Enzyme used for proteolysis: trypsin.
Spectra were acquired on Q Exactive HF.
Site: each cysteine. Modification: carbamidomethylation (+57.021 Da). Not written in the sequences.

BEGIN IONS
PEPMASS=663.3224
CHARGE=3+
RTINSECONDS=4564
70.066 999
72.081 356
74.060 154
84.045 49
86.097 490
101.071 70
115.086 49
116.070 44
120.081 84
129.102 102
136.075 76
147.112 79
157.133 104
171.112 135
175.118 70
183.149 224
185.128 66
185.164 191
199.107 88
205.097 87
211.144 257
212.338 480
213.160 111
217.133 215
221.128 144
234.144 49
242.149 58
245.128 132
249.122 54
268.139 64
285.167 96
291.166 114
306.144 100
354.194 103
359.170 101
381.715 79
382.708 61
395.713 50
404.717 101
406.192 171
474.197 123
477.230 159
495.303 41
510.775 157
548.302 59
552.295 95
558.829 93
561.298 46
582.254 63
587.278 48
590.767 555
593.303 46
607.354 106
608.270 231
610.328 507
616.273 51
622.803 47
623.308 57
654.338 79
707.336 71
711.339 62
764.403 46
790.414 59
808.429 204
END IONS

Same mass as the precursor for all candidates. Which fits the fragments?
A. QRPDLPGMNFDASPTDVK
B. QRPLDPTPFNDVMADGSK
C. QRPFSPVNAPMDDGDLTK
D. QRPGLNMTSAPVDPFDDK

Choice B, QRPLDPTPFNDVMADGSK.

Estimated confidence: 0.99
Labelled peaks: 70.066 is imm P, 72.081 is imm V, 74.060 is y1(2+), 84.045 is imm Q-17, 86.097 is imm L/I, 101.071 is a1, 120.081 is imm F, 129.102 is y1-18, 147.112 is y1, 171.112 is internal PT-28, 183.149 is internal PL-28, 199.107 is internal PT, 211.144 is internal PL, 217.133 is internal PF-28, 234.144 is y2, 245.128 is internal PF, 268.139 is b2-17, 285.167 is b2, 291.166 is y3, 354.194 is b6(2+), 359.170 is internal PFN, 395.713 is b7-18(2+), 404.717 is b7(2+), 406.192 is y4, 474.197 is internal PFND, 477.230 is y5, 495.303 is b4, 582.254 is y11-17(2+), 590.767 is y11(2+), 593.303 is b5-17, 608.270 is y6, 610.328 is b5, 707.336 is y7, 790.414 is b7-18, 808.429 is b7